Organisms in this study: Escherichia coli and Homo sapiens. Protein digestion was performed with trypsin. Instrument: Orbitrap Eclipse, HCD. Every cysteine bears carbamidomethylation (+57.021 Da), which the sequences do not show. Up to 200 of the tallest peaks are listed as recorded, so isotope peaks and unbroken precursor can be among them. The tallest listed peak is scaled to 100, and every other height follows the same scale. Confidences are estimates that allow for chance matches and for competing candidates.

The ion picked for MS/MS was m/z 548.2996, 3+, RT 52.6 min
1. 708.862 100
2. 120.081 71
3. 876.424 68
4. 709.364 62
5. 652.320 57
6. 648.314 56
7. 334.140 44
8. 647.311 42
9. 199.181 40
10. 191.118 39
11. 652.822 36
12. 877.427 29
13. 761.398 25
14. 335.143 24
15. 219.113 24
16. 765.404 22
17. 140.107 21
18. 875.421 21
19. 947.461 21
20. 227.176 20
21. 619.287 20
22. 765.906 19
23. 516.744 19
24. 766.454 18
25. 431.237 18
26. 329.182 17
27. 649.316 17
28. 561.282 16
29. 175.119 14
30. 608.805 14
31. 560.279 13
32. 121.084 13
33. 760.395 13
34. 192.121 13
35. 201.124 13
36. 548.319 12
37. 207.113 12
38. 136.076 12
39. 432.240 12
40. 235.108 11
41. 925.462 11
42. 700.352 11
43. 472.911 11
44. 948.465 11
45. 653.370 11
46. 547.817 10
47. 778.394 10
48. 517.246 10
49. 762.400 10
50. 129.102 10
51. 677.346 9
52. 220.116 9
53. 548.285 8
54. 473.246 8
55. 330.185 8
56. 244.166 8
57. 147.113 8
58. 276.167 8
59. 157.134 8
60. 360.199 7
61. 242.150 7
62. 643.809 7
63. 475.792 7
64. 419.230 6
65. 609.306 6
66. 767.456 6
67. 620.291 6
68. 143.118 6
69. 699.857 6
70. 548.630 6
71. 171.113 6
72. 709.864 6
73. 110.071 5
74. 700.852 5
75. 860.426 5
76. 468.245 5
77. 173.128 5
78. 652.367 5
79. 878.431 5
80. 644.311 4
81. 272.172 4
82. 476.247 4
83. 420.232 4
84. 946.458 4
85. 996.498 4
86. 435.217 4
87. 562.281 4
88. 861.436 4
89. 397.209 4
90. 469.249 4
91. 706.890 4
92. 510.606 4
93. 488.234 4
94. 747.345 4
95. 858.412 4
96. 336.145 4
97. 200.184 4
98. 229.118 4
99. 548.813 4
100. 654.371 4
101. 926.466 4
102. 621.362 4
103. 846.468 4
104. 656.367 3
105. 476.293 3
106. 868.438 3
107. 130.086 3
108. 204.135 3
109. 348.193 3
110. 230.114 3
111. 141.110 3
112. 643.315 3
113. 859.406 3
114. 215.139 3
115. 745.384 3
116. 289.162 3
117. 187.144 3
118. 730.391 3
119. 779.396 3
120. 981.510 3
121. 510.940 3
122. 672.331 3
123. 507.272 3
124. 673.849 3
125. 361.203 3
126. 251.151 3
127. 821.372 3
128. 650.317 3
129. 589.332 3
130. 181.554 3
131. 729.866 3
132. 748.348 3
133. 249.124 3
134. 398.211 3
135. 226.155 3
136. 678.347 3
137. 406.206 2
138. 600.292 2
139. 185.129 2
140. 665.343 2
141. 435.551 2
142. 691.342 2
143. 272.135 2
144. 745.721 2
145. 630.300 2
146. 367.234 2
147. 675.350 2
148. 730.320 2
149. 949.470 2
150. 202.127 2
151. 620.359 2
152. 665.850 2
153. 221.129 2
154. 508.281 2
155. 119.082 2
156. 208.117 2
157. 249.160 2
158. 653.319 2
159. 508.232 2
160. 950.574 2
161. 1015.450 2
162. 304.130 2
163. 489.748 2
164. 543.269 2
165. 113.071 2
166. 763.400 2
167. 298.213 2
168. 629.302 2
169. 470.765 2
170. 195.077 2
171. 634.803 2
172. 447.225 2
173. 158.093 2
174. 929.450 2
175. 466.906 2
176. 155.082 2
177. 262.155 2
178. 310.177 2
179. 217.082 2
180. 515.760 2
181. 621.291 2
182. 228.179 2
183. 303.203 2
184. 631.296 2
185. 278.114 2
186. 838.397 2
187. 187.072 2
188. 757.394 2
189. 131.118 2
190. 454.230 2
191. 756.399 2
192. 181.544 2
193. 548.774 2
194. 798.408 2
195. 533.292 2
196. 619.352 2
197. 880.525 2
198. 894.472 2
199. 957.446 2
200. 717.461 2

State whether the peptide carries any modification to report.
Yes, specifically propionylation on K5.

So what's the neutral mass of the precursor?
The value is 1641.877 Da, the product of (m/z − 1.00728) and 3.

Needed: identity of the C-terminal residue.
Arginine (R)

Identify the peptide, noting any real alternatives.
{"LLLSK(prop)GHSCYRPR": "highly likely, 90%"}

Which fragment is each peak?
110.071 (imm H), 136.076 (imm Y), 158.093 (y1-NH3+), 175.119 (y1+), 199.181 (a2+), 200.184 (a2+ 13C), 227.176 (b2+), 228.179 (b2+ 13C), 272.172 (y2+), 329.182 (int SK(prop)G), 330.185 (int SK(prop)G 13C), 435.217 (y10+++), 435.551 (y10+++ 13C), 472.911 (y11+++), 473.246 (y11+++ 13C), 488.234 (y7++), 508.232 (y8-NH3++), 510.606 (y12+++), 510.940 (y12+++ 13C), 516.744 (y8++), 517.246 (y8++ 13C), 600.292 (y9-NH3++), 608.805 (y9++), 609.306 (y9++ 13C), 643.315 (y10-H2O++), 643.809 (y10-NH3++), 644.311 (y10-NH3++ 13C), 652.320 (y10++), 652.822 (y10++ 13C), 653.319 (y10++ 13C2), 699.857 (y11-H2O++), 700.352 (y11-NH3++), 700.852 (y11-NH3++ 13C), 708.862 (y11++), 709.364 (y11++ 13C), 709.864 (y11++ 13C2), 756.399 (y12-H2O++), 765.404 (y12++), 765.906 (y12++ 13C), 821.372 (y6-NH3+), 838.397 (y6+), 957.446 (y7-H2O+), 1015.450 (y8-NH3+)